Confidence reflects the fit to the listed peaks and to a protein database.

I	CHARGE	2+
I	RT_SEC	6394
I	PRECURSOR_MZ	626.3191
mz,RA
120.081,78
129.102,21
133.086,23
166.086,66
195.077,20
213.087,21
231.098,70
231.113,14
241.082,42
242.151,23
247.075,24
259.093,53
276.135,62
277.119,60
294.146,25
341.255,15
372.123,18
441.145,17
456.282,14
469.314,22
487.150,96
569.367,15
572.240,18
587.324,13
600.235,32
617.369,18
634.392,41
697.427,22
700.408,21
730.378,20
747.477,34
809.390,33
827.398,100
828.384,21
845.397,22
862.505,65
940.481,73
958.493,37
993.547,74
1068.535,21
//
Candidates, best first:
1. EEMDLKVLQF [99%]
Modified residues: none; Chemical formula: C56H90N12O18S; Error: +1.6 ppm; Cleavages seen: 6 of 9; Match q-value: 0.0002; Source protein: E3 ubiquitin-protein ligase BRE1B (RNF40, O75150); Protein's organism: Homo sapiens; Precursor neutral mass: 1250.624 Da
Assigned peaks:
imm(F)	120.081
y1	166.086
a2	231.098
b2-H2O	241.082
int. LQ	242.151
int. MD	247.075
b2	259.093
y2-H2O	276.135
y2-NH3	277.119
y2	294.146
int. LKV	341.255
b3-H2O	372.123
int. DLKV	456.282
int. KVLQ	469.314
b4-H2O	487.150
b5-H2O	600.235
y5-NH3	617.369
y5	634.392
y6	747.477
b7-H2O	827.398
b7-NH3	828.384
y7	862.505
b8-H2O	940.481
b8	958.493
y8	993.547
b9-H2O	1068.535

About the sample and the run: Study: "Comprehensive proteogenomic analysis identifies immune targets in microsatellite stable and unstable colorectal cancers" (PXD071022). Organism(s): Homo sapiens. Sample details: material: primary tumor tissue (colon); clinical group: colorectal signet ring cell carcinoma; extract: HLA class I peptides (W6/32 immunoprecipitation). No digest: the peptides were measured without adding a protease. Source instrument: Orbitrap Ascend.